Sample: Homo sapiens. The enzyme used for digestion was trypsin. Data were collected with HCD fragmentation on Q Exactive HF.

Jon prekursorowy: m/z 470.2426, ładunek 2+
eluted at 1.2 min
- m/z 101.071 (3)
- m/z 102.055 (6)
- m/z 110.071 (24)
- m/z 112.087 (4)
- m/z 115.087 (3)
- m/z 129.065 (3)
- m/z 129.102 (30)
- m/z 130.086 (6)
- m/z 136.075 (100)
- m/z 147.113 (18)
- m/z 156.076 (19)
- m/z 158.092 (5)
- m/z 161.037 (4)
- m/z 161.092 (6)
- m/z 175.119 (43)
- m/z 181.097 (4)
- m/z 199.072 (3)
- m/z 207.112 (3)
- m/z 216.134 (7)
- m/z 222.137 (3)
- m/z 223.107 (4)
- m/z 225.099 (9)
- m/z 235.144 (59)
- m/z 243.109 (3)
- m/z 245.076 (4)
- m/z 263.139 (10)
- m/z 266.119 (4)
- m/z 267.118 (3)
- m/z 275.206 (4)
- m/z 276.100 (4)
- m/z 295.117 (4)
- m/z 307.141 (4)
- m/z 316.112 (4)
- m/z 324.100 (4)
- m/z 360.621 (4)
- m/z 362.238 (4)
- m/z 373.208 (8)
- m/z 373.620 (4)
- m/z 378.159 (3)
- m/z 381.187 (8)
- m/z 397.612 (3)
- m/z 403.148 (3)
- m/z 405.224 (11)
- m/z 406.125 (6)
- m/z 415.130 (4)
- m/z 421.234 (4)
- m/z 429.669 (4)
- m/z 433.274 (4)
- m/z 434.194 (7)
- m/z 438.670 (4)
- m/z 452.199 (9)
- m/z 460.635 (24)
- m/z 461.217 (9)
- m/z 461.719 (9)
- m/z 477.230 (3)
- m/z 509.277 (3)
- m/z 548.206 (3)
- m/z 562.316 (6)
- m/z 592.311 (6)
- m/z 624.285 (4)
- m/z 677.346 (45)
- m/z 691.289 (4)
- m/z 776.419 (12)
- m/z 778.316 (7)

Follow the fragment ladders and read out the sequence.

The uncharged mass of the precursor at m/z 470.2426 (2+) is 938.471 Da.

From the C-terminus, the y series, with water plus one proton (19.018) as its origin:
y1 147.113: +128.095 = K
y2 275.206: +128.093 = K
y3 362.238: +87.032 = S
y4 433.274: +71.036 = A
y5 562.316: +129.042 = E
y6 677.346: +115.030 = D
y7 776.419: +99.073 = V
Remainder from the last y ion to MH+: 163.06 = Y

b series, read from the N-terminus, starting from a proton (1.007):
b2 263.139: +262.132 = a mass that would fit V + Y
b3 378.159: +115.020 = D

Peptide match YVDEASKK; calc. mass 938.471 Da.

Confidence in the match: 99%
Matched peaks: E immonium (102.055); y1-H2O (129.102); y1-NH3 (130.086); Y immonium (136.075); y1 (147.113); internal-SK (216.134); a2 (235.144); internal-DE (245.076); b2 (263.139); y2 (275.206); internal-DEA (316.112); y3 (362.238); b3 (378.159); y4 (433.274); y5 (562.316); y6 (677.346); y7 (776.419)